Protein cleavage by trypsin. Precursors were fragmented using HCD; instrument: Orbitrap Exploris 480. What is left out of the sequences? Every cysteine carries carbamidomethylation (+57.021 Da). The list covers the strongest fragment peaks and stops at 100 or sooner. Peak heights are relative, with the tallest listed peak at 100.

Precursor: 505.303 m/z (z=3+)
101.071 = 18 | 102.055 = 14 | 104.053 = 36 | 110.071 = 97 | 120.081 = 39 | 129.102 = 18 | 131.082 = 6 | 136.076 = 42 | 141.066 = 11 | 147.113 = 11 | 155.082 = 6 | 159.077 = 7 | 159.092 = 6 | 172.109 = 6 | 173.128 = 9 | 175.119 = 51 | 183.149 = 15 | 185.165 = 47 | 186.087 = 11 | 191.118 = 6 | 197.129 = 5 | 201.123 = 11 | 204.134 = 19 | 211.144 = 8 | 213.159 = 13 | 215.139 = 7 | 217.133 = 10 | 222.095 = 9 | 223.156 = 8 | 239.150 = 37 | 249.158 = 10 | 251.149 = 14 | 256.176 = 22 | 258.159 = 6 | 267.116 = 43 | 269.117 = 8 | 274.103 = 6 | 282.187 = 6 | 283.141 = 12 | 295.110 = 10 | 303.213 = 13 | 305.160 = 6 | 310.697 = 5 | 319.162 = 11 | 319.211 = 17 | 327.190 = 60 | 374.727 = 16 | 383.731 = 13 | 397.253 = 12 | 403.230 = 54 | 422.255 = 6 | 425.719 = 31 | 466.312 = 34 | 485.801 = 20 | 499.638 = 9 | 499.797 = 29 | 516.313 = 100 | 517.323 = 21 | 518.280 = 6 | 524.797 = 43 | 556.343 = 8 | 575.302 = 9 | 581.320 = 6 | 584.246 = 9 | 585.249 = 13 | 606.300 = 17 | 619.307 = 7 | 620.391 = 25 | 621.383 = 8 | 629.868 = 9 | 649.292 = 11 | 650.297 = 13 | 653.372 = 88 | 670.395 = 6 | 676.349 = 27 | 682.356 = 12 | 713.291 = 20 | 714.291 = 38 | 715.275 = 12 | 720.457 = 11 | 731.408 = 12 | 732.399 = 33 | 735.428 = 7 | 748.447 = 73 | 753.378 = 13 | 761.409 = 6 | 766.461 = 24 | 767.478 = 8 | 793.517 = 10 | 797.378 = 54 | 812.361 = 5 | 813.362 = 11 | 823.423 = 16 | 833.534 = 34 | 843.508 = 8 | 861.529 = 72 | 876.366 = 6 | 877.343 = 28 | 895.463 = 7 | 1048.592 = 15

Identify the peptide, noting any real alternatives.
VRPLPGQLHIVER
Confidence: 99%

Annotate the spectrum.
y1 = 175.12 | y3 = 403.23 | y4 = 516.31 | y5 = 653.37 | y5²⁺ = 327.19 | y6 = 766.46 | y6²⁺ = 383.73 | y9 = 1048.59 | y9²⁺ = 524.80 | y11²⁺ = 629.87 | b2 = 256.18 | b4 = 466.31 | b5²⁺ = 282.19 | b6 = 620.39 | b6²⁺ = 310.70 | b7 = 748.45 | b7²⁺ = 374.73 | b8 = 861.53 | b9²⁺ = 499.80 | b10²⁺ = 556.34 | b12²⁺ = 670.40 | b2-NH3 = 239.15 | b2-NH3²⁺ = 120.08 | a8 = 833.53 | internal PG = 155.08 | internal PL-CO = 183.15 | internal IV-CO = 185.17 | internal PL = 211.14 | internal IV = 213.16 | internal LH-CO = 223.16 | internal LH = 251.15 | internal PGQ = 283.14 | immonium Q = 101.07 | immonium E = 102.06 | immonium H = 110.07
Probable second peptide in the scan: GGAFTELEGK [z=2] - y1 = 147.11 | b3 = 186.09 | y2 = 204.13 | y5 = 575.30 | y6 = 676.35 | y7 = 823.42